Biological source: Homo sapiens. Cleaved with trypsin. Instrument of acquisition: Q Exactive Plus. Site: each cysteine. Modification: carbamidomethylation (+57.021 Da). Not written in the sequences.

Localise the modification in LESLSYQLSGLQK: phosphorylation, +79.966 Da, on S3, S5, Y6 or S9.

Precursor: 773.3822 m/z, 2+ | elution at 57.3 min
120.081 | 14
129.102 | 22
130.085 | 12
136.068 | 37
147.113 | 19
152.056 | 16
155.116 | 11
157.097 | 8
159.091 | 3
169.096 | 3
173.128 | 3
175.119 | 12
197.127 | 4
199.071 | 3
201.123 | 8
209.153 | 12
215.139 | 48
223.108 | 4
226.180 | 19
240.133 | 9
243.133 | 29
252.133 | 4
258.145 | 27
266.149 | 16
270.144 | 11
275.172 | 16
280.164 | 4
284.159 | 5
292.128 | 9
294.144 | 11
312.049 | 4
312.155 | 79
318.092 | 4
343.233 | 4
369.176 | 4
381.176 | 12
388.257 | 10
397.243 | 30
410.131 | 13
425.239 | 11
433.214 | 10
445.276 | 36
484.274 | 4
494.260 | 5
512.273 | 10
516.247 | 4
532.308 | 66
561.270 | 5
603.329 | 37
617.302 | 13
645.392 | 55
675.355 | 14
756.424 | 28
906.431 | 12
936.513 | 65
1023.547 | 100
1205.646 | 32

The modification lies on S3, hence LES[Phospho]LSYQLSGLQK. The fragment evidence, b3 at 410.131 and y9 at 1023.547, agrees with S3 but not with S5. The evidence from b3 at 410.131, y8 at 936.513 and y9 at 1023.547 fits S3 and not Y6. A modification at S3 accounts for y5 at 532.308, y8 at 936.513 and y9 at 1023.547, whereas one at S9 does not.

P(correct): 99%
Interpreted peaks:
129.10: y1-H2O
130.09: y1-NH3
147.11: y1
173.13: int. LS-CO
201.12: int. LS
215.14: a2
243.13: b2
258.15: y2-NH3
275.17: y2
292.13: int. YQ
312.16: b3-H3PO4
388.26: y3
410.13: b3
425.24: b4-H3PO4
445.28: y4
512.27: y9^2
532.31: y5
603.33: y11-H3PO4^2
645.39: y6
756.42: y7-NH3
936.51: y8
1023.55: y9
1205.65: y11-H3PO4